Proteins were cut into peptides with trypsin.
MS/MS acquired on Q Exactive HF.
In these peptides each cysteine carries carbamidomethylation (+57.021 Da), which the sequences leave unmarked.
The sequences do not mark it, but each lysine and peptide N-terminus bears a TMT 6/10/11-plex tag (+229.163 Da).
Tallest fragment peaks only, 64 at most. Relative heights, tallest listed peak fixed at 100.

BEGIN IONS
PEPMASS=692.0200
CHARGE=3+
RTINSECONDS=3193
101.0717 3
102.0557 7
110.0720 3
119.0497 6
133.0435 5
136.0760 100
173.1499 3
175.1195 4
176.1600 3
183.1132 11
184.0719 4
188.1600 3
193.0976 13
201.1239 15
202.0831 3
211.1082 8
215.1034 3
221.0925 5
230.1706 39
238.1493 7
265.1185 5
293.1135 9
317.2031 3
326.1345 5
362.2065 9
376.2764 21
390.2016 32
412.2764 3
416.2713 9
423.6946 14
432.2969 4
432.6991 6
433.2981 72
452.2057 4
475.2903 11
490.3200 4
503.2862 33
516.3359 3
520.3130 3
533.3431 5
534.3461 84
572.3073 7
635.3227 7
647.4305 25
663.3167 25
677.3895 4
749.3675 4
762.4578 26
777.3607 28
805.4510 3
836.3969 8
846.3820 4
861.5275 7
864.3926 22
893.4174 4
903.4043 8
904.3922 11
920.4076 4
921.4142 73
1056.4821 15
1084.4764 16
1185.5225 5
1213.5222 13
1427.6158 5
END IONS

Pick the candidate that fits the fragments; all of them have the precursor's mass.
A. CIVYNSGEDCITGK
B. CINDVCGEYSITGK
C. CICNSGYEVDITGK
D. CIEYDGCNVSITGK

C fits best. Looking at matched b and y ions, we get 7 for A, 7 for B, 15 for C and 7 for D.

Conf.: 99%
What each peak is: y1 +K at 376.28, y2 +G at 433.30, y3 +T at 534.35, y4 +I at 647.43, y5 +D at 762.46, y6 +V at 861.53, b1 +C at 390.20, b2 +I at 503.29, b3 +C at 663.32, b4 +N at 777.36, b5 +S at 864.39, b6 +G at 921.41, b7 +Y at 1084.48, b8 +E at 1213.52, b10 +VD at 1427.62, y2-NH3 at 416.27, y3-H2O at 516.34, b5-H2O at 846.38, b6-H2O at 903.40, b6-NH3 at 904.39, a1 at 362.21, a2 at 475.29, a3 at 635.32, a4 at 749.37, a5 at 836.40, a6 at 893.42, a7 at 1056.48, a8 at 1185.52, int NS-H2O at 184.07, int GY-CO at 193.10, int NS at 202.08, int VD at 215.10, int GY at 221.09, int YE-CO at 265.12, int YE at 293.11, Imm-E at 102.06, Imm-C(cam) at 133.04, Imm-Y at 136.08, tag ion at 230.17